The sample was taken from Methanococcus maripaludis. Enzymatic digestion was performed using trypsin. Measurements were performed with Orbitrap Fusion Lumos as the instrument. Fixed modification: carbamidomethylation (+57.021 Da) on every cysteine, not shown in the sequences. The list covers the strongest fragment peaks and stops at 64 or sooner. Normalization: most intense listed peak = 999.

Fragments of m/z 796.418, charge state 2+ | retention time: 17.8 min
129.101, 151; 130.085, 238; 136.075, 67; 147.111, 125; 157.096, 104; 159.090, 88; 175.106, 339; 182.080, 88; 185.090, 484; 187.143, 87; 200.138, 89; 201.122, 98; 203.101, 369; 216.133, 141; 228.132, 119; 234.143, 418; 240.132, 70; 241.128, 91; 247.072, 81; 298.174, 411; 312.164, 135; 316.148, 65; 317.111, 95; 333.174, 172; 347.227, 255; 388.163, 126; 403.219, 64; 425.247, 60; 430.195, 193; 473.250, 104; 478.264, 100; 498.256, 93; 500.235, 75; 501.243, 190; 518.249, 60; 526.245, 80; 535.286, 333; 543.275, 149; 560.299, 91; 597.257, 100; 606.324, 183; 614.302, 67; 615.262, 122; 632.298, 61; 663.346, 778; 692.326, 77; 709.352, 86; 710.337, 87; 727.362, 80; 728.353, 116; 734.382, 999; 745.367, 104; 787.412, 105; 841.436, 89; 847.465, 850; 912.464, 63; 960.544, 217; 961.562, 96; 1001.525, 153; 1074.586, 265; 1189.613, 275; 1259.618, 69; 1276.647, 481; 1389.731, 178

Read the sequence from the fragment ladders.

Precursor m/z 796.418 at 2+ works out to 1590.821 Da neutral mass.

The y-ion series, read from the C-terminus, with a start of 19.018 (water plus a proton):
y1 147.111: +128.093 = K
y2 234.143: +87.032 = S
y3 347.227: +113.084 = L/I
y4 478.264: +131.037 = M
y5 535.286: +57.022 = G
y6 606.324: +71.038 = A
y7 663.346: +57.022 = G
y8 734.382: +71.036 = A
y9 847.465: +113.083 = L/I
y10 960.544: +113.079 = L/I
y11 1074.586: +114.042 = N
y12 1189.613: +115.027 = D
y13 1276.647: +87.034 = S
y14 1389.731: +113.084 = L/I
Intact peptide (MH+) less the final y ion: 202.10 = a mass that would fit T + T

b ions in order from the N-terminus, measured from a proton (1.007):
b2 203.101: +202.094 = maybe A + M, or T + T; order not shown
b4 403.219: +200.118 = maybe L/I + S, or T + V; order not shown
b ion 745.367: +342.148 = a gap, left open

Reading, N- to C-terminus: [202.094 Da]LSDNLLAGAGMLSK (unresolved stretches are given as masses). L stands for leucine or isoleucine, which have the same mass.

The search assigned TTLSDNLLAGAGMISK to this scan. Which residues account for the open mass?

- TT: calculated 202.095, observed 202.094
Peptide mass: 1590.829 Da (calculated).

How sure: 99%
Ion assignments: y1-H2O = 129.10 | y1-NH3 = 130.09 | y1 = 147.11 | a2 = 175.11 | b2-H2O = 185.09 | int(NL-CO) = 200.14 | int(LS) = 201.12 | b2 = 203.10 | y2-H2O = 216.13 | int(NL) = 228.13 | y2 = 234.14 | b3-H2O = 298.17 | int(LSD) = 316.15 | y3 = 347.23 | b4 = 403.22 | y4 = 478.26 | b5-H2O = 500.24 | y5 = 535.29 | y6 = 606.32 | b6-NH3 = 615.26 | y7 = 663.35 | b7-H2O = 727.36 | y8 = 734.38 | b7 = 745.37 | precursor-H2O²⁺ = 787.41 | y9 = 847.47 | b9-NH3 = 912.46 | y10 = 960.54 | y11 = 1074.59 | y12 = 1189.61 | y13-NH3 = 1259.62 | y13 = 1276.65 | y14 = 1389.73